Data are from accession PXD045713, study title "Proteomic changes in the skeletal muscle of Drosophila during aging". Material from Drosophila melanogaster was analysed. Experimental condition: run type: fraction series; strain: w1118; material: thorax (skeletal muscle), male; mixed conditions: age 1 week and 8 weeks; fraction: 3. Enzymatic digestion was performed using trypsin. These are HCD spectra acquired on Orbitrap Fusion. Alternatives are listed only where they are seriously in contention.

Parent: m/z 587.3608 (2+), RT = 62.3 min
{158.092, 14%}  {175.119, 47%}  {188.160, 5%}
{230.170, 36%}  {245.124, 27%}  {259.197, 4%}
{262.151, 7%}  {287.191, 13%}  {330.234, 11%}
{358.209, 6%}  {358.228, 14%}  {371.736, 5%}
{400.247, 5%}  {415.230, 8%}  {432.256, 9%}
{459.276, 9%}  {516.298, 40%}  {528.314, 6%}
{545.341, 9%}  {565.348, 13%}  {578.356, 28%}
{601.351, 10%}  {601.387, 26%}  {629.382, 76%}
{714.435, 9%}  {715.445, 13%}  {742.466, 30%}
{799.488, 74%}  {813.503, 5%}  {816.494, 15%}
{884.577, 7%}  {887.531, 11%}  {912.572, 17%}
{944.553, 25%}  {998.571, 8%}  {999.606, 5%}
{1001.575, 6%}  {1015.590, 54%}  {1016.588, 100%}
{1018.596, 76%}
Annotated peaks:
y1 +R: 175.12
y2 +S: 262.15
y4 +GL: 432.26
y5 +L: 545.34
y7 +GI: 715.45
y8 +T: 816.49
y9 +A: 887.53
b1 +[+229.1629]-G: 287.19
b2 +A: 358.23
b3 +T: 459.28
b4 +G: 516.30
b5 +I: 629.38
b6 +L: 742.47
b7 +G: 799.49
b8 +L: 912.57
b9 +S: 999.61
y1-NH3: 158.09
y2-NH3: 245.12
y3-NH3: 358.21
y4-NH3: 415.23
y5-NH3: 528.31
a1: 259.20
a2: 330.23
a5: 601.39
a8: 884.58
p-H2O 2+: 578.36
intact tag: 230.17
Rank 1: [+229.1629]-GATGILGLSR [0.99]
Mods: a TMT 6/10/11-plex tag on the N-terminus; Chemical formula: C48[13C]4H93N14[15N]O15; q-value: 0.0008; Protein match: MIP06012p (CG10135, Q9VG26); Measured neutral mass: 1172.707 Da; Order taken from the database: none